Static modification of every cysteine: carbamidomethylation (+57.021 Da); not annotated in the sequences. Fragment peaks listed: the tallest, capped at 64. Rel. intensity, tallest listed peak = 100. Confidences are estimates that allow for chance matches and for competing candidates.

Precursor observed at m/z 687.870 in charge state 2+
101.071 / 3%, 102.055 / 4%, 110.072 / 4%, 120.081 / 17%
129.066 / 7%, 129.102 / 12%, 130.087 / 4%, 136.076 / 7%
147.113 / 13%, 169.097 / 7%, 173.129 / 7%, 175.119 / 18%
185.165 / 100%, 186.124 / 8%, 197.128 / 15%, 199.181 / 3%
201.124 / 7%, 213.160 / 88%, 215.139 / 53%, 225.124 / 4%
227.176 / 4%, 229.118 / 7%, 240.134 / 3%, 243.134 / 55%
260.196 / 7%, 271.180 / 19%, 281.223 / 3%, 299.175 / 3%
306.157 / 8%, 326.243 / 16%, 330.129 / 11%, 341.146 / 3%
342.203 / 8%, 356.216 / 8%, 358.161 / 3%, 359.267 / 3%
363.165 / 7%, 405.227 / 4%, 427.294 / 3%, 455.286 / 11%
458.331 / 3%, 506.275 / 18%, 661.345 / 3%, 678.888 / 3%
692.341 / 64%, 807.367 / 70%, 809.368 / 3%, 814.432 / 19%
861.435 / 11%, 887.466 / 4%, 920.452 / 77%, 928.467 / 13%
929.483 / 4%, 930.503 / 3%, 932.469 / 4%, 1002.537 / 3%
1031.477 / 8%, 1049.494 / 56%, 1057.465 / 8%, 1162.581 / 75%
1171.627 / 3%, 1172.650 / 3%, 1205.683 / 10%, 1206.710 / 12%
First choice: LVLELDGETVMR
Probability: 99%
Also possible: none found
Mods: none | Molecular formula: C59H103N15O20S | Intensity explained: 74% | Neutral mass: 1373.725 Da | Residues the ladder does not order: L1-V2, G7-E8
Ion assignments: 102.055 immonium E | 173.129 internal TV-CO | 175.119 y1 | 185.165 a2 | 201.124 internal TV | 213.160 b2 | 215.139 internal LE-CO | 225.124 internal LE-H2O | 229.118 internal LD | 243.134 internal LE | 306.157 y2 | 326.243 b3 | 342.203 internal VLE | 356.216 internal LEL | 358.161 internal ELD | 405.227 y3 | 427.294 a4 | 455.286 b4 | 506.275 y4 | 692.341 y6 | 807.367 y7 | 920.452 y8 | 1031.477 y9-H2O | 1049.494 y9 | 1162.581 y10

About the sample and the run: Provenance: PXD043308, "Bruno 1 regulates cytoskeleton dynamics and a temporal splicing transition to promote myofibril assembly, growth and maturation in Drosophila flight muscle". The specimen is from Drosophila melanogaster. Recorded for this sample: material: flight muscle. Peptides were produced with trypsin as the protease. Fragmentation by HCD; spectra measured on Q Exactive HF.